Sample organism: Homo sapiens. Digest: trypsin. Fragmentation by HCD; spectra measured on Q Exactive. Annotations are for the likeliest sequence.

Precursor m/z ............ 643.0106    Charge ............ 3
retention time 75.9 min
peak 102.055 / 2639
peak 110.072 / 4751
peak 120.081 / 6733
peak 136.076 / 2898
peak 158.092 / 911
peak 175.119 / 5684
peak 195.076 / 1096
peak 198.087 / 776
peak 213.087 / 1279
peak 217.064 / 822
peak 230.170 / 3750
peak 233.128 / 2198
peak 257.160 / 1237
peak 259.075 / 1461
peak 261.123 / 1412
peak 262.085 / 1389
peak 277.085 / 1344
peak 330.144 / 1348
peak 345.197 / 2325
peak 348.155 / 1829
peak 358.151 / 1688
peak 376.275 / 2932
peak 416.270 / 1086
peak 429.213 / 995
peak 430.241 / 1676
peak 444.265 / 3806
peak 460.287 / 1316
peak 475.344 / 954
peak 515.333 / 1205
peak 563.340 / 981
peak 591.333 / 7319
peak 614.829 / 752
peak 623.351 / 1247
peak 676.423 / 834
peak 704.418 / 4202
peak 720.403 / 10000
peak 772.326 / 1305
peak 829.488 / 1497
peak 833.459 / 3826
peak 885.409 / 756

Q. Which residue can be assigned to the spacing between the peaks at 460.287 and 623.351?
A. Gap of 163.064 observed, consistent with residue mass 163.063 for tyrosine (Y).

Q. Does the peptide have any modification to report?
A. Yes. To report: a TMT 6/10/11-plex tag on the N-terminus and oxidation on M6.

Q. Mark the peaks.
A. y_1 175.119, y_4 460.287, y_5 623.351, y_6 720.403, b_1 345.197, b_2 444.265, b_3 591.333, b_4 704.418, b_5 833.459, y_1-NH3 158.092, y_2-NH3 257.160, a_2 416.270, a_3 563.340, a_4 676.423, PY-CO internal 233.128, EM(+15.99)-H2O internal 259.075, PY internal 261.123, M(+15.99)N internal 262.085, EM(+15.99) internal 277.085, PYS-H2O internal 330.144, PYS internal 348.155, E immonium 102.055, F immonium 120.081, Y immonium 136.076, cleaved tag 230.170

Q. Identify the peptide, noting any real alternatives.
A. (+229.16)-DVFLEM(+15.99)NIPYSVVR, near certain, 99%

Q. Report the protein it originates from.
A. Complement C5 (C5, P01031), residues 822 to 835.